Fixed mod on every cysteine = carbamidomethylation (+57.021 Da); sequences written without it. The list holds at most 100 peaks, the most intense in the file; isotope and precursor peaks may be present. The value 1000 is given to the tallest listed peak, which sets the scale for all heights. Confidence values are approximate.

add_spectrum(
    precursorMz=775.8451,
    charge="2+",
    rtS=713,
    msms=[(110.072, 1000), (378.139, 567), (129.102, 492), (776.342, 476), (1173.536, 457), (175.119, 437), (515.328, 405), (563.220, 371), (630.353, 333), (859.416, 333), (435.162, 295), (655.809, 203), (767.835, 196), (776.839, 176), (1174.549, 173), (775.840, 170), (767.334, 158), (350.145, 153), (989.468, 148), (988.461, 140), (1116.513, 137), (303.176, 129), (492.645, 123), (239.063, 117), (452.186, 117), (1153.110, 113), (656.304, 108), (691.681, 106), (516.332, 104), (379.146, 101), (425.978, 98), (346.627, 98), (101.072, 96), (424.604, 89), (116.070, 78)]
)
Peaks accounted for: 175.119 is y1 +R, 303.176 is y2 +Q, 515.328 is y4 +LV, 630.353 is y5 +D, 859.416 is y7 +ND, 988.461 is y8 +E, 1116.513 is y9 +Q, 1173.536 is y10 +G, 655.809 is y11++ +H, 378.139 is b3 +(-17.03)-QEH, 435.162 is b4 +G, 563.220 is b5 +Q, 350.145 is a3, 767.334 is p-NH3++, 775.840 is p++, 452.186 is EHGQ internal, 101.072 is immonium Q, 110.072 is immonium H, 379.146 is b3 M+1, 516.332 is y4 M+1, 767.835 is p-NH3++ M+1, 989.468 is y8 M+1, 1174.549 is y10 M+1
Ranking:
#1 (-17.03)-QEHGQENDDLVQR	99%
Mods: cyclisation to pyroglutamate on the N-terminus | Calculated mass: 1549.6757 Da | Precursor mass error: -0.0 ppm | Organism: Homo sapiens | Precursor neutral mass: 1549.676 Da | Residues the ladder does not order: Q1-E2, N7-D8, L10-V11

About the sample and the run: Taxon: Homo sapiens. The sample: run type: fraction series; material: post-mortem brain tissue; clinical group: dementia; fraction: ERLIC fraction 15. Fragmented using HCD.